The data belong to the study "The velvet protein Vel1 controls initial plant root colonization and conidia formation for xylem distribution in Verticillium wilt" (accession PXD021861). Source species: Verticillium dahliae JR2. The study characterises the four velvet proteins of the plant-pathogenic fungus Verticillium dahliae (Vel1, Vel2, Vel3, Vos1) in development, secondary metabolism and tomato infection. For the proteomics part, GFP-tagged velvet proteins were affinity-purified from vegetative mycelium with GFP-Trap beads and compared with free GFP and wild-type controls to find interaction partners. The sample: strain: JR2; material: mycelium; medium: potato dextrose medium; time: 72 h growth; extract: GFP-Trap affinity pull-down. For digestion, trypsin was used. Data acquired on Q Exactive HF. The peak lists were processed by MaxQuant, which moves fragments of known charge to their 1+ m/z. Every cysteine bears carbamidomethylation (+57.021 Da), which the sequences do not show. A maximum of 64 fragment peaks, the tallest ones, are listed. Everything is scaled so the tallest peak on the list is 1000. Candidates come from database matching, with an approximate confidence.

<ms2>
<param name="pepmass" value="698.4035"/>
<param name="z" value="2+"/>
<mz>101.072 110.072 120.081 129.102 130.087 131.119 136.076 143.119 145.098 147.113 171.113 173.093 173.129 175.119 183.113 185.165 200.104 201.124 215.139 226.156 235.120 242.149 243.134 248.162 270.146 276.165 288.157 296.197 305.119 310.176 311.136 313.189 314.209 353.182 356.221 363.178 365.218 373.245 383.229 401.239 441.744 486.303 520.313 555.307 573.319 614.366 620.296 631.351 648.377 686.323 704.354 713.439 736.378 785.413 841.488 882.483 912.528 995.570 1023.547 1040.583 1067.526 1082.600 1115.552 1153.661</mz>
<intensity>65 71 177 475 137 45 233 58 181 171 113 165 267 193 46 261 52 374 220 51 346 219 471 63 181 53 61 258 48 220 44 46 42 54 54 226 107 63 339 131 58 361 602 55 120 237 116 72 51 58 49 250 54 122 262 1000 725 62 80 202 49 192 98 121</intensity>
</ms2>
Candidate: LELQAQVQPLTR [almost certain]
Modifications: none; Chemical formula: C61H106N18O19; Calculated monoisotopic mass: 1394.7882 Da; Precursor mass error: +3.1 ppm; Matched intensity: 30%; Backbone bonds with an ion: 9 of 11; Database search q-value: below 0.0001; Measured neutral mass: 1394.792 Da; Order not shown by the fragments: L1-E2, P9-L10
Peak assignments: [(175.119, "y1"), (276.165, "y2"), (486.303, "y4"), (614.366, "y5"), (713.439, "y6"), (841.488, "y7"), (912.528, "y8"), (1040.583, "y9"), (1153.661, "y10"), (243.134, "b2"), (356.221, "b3"), (555.307, "b5"), (1023.547, "y9-NH3"), (215.139, "a2"), (313.189, "internal LQA"), (101.072, "imm Q")]
Probable second peptide in the scan: LSLSLPHQPIYK (2+), giving y1 147.113, b2 201.124, y2 310.176, b3 314.209, b4 401.239, y4 520.313, y7 882.483, y8 995.570, y9 1082.600